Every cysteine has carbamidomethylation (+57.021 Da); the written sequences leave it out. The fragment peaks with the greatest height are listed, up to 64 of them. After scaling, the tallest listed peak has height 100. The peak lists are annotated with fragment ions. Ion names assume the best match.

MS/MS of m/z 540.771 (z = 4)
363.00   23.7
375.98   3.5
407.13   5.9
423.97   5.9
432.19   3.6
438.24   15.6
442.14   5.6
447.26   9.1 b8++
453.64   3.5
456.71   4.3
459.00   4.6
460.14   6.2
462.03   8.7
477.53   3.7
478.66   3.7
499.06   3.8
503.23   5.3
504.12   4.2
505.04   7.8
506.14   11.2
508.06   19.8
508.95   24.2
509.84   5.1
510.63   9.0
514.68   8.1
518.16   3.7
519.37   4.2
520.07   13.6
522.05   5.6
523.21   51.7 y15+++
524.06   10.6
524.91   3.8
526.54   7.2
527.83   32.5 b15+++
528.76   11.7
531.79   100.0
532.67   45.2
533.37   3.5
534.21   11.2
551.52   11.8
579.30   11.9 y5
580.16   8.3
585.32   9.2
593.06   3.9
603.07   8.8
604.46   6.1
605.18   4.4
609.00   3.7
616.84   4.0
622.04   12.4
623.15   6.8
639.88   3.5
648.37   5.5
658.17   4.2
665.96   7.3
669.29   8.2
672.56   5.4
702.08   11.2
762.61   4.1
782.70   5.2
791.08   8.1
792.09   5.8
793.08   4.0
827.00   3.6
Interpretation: LIHDDKGNTTISNDGATIM[+15.9949]K (prob. 0.98)
Chemical formula: C89H150N26O34S
Theoretical neutral mass: 2159.0528 Da
Neutral mass: 2159.055 Da
Order not fixed by the main ion series: L1-D5, K6-N8, T9-G15, A16-K20

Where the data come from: Digestion protease: trypsin. The technique used to fragment the peptides was CID. Fragment m/z values are accurate only to about 0.5.